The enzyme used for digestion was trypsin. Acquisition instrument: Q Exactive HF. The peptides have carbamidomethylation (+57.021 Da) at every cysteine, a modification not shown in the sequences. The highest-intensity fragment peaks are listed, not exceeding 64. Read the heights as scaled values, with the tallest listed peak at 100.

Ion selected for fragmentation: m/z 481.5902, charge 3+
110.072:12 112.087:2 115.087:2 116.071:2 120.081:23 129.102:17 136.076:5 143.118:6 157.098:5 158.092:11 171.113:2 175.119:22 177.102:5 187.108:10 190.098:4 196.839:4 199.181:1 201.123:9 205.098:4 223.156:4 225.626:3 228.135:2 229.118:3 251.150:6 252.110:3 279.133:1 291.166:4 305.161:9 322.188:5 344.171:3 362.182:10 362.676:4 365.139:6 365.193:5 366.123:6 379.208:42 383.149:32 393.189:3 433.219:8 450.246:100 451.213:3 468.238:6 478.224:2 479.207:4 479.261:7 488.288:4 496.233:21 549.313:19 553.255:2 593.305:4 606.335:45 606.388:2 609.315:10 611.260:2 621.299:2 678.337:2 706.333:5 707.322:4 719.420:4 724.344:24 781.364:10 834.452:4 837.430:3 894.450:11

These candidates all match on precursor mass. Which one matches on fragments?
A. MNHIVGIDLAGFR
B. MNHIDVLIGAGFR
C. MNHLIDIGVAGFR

C = MNHLIDIGVAGFR. b and y ions matched in the spectrum: 7 for A, 8 for B and 17 for C.

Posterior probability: 99%
Fragment matches: 110.07: H immonium, 112.09: R-NH3 immonium, 120.08: F immonium, 129.10: internal GV-CO, 143.12: internal IG-CO, 157.10: internal GV, 158.09: y1-NH3, 171.11: internal IG, 175.12: y1, 177.10: internal GF-CO, 201.12: internal ID-CO, 205.10: internal GF, 223.16: internal HL-CO, 225.63: y4++, 228.14: internal GVA, 229.12: internal ID, 251.15: internal HL, 252.11: internal NH, 305.16: b5++, 322.19: y2, 362.18: y3-NH3, 362.68: b6++, 365.14: b3-H2O, 365.19: internal NHL, 366.12: b3-NH3, 379.21: y3, 383.15: b3, 433.22: y4-NH3, 450.25: y4, 468.24: a4, 478.22: b4-H2O, 479.21: b4-NH3, 479.26: internal HLID, 496.23: b4, 549.31: y5, 606.34: y6, 609.32: b5, 706.33: b6-H2O, 707.32: b6-NH3, 719.42: y7, 724.34: b6, 834.45: y8, 837.43: b7, 894.45: b8